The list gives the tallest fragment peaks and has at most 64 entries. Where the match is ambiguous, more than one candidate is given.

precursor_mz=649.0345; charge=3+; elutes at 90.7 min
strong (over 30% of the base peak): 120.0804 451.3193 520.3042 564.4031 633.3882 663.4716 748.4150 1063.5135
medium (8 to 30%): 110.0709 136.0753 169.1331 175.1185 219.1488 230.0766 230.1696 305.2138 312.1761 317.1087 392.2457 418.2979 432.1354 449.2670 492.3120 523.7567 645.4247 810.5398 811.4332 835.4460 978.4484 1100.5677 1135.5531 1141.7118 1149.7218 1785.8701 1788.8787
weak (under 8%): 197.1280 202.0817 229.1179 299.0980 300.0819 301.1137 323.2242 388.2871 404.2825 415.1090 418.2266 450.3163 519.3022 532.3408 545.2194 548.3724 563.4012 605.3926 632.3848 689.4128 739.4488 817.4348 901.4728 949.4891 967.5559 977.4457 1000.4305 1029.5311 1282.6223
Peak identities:
m/z 564.4031: y2+
m/z 451.3193: y1+
m/z 633.3882: b4+
m/z 520.3042: b3+
m/z 748.4150: b5+
m/z 120.0804: imm(F)
m/z 663.4716: y3+
m/z 1135.5531: b9+
m/z 432.1354: internal N[Deamidated]SND
m/z 835.4460: b6+
m/z 305.2138: cleaved tag
m/z 492.3120: a3+
m/z 810.5398: y4+
m/z 317.1087: internal N[Deamidated]SN
m/z 449.2670: b2+
m/z 392.2457: b1+
m/z 230.0766: internal ND
m/z 605.3926: a4+
m/z 299.0980: internal N[Deamidated]SN-H2O
m/z 1282.6223: b10+
m/z 301.1137: internal NDA
m/z 817.4348: b6-H2O+
m/z 229.1179: internal LN[Deamidated]
m/z 949.4891: b7+
m/z 202.0817: internal SN
What it could be:
* [TMTpro]-SGALN[Deamidated]SNDAFVLK[TMTpro] (confident)
Theoretical neutral mass: 1944.0813 Da
Error: +0.2 ppm
Bonds covered: 11 of 12
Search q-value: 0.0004
From protein: Gelsolin (Gsn, P13020)
Residues: 583-595
Precursor neutral mass: 1944.082 Da

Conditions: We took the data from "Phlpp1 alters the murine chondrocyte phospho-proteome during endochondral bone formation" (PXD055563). Organism(s): Mus musculus. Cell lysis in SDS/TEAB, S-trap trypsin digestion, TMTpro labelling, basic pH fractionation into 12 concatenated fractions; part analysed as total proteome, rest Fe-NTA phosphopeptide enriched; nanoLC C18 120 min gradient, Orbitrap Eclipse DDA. Recorded for this sample: material: chondrocytes; extract: total protein (unenriched); fraction: 04. For digestion, trypsin was used.